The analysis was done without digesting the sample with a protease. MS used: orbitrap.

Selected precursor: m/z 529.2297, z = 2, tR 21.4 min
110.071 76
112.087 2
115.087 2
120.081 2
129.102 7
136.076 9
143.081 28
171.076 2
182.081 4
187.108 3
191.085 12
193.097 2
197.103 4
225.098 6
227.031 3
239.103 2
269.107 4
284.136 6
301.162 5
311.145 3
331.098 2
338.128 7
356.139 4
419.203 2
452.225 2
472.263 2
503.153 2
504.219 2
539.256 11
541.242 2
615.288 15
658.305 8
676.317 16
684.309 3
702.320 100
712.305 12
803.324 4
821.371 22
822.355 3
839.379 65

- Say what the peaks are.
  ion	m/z
y1 +Y	182.081
y2 +G	239.103
y5 +GRY	615.288
y6 +S	702.320
y7 +H	839.379
b3 +SMH	356.139
y4-NH3	541.242
y6-H2O	684.309
y7-H2O	821.371
y7-NH3	822.355
b3-H2O	338.128
a2	191.085
int HS-CO	197.103
int HS	225.098
int MH	269.107
int SGR	301.162
H immonium	110.071
R-NH3 immonium	112.087
Y immonium	136.076

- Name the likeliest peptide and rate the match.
  #1 SMHSGRYGY	0.99

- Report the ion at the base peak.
  m/z 702.320 is labelled y6, which refers to the last 6 residues (SGRYGY), charge 1+.